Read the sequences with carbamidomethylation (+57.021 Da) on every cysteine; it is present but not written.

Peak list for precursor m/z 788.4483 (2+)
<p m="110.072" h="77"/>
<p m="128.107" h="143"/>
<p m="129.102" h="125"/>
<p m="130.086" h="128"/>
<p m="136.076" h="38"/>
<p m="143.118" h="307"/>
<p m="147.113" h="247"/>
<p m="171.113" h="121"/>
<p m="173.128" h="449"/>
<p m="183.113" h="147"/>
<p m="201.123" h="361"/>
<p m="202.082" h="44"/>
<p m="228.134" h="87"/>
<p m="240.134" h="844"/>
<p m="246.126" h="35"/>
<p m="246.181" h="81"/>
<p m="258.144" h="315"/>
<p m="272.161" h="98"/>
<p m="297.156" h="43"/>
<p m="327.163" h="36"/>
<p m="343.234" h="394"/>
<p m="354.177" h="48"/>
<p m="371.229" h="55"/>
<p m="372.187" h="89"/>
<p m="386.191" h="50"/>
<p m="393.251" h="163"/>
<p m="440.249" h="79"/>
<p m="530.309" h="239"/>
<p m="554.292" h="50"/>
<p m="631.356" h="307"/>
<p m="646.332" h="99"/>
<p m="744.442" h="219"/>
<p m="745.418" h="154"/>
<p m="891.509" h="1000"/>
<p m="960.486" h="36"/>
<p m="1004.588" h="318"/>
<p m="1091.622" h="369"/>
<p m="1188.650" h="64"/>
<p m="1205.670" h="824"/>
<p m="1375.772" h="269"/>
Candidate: VTGINSIFLTHFVK, confident
Modified residues: none; Monoisotopic mass: 1574.8821 Da; Matched intensity: 91%; Bond coverage: 12 of 13; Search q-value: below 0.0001; From protein: Glutamate-1-semialdehyde 2,1-aminomutase (hemL1, A0A060HG29); Order not shown by the fragments: V1-T2
Fragment matches: 147.113 (y1 +K), 246.181 (y2 +V), 393.251 (y3 +F), 530.309 (y4 +H), 631.356 (y5 +T), 744.442 (y6 +L), 891.509 (y7 +F), 1004.588 (y8 +I), 1091.622 (y9 +S), 1205.670 (y10 +N), 1375.772 (y12 +GI), 201.123 (b2 +VT), 258.144 (b3 +G), 371.229 (b4 +I), 129.102 (y1-H2O), 130.086 (y1-NH3), 1188.650 (y10-NH3), 183.113 (b2-H2O), 240.134 (b3-H2O), 554.292 (b6-H2O), 173.128 (a2), 343.234 (a4), 143.118 (int. GI-CO), 171.113 (int. GI), 202.082 (int. NS), 228.134 (int. IN), 272.161 (int. TGI), 372.187 (int. GINS), 110.072 (imm H)

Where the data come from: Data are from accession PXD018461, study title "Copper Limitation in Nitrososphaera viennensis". Species: Nitrososphaera viennensis EN76. Conditions of this sample: strain: EN76; material: cells; treatment: copper limitation (TETA chelator); time: 13 days; extract: TRIzol protein extract. Proteolysis: trypsin. The data come from Q Exactive Plus. Multiply charged fragments may be listed at their singly charged m/z, since the data were charge-deconvoluted.